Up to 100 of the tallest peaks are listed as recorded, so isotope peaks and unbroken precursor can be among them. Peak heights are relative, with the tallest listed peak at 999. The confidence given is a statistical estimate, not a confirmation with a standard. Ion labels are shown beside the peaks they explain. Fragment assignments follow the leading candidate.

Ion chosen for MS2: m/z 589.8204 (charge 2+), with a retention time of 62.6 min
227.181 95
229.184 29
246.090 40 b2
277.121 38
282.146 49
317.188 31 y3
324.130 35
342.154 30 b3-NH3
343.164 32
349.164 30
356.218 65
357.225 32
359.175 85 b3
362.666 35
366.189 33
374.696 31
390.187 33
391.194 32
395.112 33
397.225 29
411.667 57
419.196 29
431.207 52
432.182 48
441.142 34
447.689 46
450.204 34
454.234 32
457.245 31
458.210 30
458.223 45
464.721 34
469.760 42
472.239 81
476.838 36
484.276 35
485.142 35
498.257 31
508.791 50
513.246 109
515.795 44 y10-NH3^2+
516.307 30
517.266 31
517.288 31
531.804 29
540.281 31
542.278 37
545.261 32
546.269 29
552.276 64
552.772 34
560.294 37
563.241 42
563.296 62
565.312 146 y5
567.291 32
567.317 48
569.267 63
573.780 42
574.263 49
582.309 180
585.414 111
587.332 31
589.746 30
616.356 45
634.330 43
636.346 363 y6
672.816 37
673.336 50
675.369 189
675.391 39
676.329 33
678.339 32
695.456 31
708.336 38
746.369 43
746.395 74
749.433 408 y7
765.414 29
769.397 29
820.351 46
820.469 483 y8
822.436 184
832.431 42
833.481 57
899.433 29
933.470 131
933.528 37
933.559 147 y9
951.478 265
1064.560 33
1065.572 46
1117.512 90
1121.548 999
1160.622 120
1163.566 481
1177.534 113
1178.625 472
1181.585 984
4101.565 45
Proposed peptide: MNIALAFTAAR
ID confidence: 0.99
Mods: none
Molecular formula: C52H87N15O14S
Monoisotopic mass: 1177.6278 Da
Precursor mass error: -1.3 ppm
Explained intensity: 19%
Bond coverage: 6 of 10
Measured neutral mass: 1177.626 Da
Residues whose order the peaks leave open: M1-N2, F7-T8, A9-R11

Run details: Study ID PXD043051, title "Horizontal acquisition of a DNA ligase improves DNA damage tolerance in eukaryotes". Derived from Adineta vaga. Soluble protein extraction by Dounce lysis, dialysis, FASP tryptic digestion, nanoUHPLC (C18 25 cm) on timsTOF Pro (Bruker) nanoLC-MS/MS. Sample details: material: whole animal soluble protein extract. The proteins were cleaved with trypsin. Instrument = timsTOF Pro.